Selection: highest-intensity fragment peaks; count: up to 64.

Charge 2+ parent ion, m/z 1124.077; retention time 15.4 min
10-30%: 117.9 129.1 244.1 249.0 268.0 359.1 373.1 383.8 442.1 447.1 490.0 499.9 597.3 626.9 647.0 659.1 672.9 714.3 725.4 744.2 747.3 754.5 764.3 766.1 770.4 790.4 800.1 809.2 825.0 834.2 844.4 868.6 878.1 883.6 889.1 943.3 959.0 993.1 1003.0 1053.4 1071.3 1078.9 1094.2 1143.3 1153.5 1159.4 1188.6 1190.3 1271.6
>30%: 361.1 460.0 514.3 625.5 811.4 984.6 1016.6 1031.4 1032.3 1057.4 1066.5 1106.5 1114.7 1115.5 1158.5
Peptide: DKDTVTTGASITPNVKEESVR - 99%
Modified residues: none
Backbone bonds with an ion: 10 of 20
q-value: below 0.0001
Protein match: Protein asunder (Asun, Q9VEX5)
Residues: 668-688
Precursor neutral mass: 2246.139 Da
Residues the ladder does not order: V5-S10, P13-V15, K16-E17, S19-R21
Fragment annotation: b2 244.1, b3 359.1, y3 361.1, b4-H2O 442.1, b4 460.0, y4 490.0, b7-NH3 744.2, y6 747.3, y8-NH3 943.3, y9 1057.4, y20^2 1066.5, b11-H2O 1071.3, precursor-H2O^2 1114.7, y10 1158.5, y10+i 1159.4, b12 1190.3, y11 1271.6

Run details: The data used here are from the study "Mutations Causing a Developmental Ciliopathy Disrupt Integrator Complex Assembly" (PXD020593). Organisms in this study: Drosophila melanogaster and Homo sapiens. Conditions of this sample: strain: S2. The peptides come from proteins digested with trypsin. Mass spectrometer used: Orbitrap Fusion. Fragment masses are of low resolution, good to about 0.5 m/z.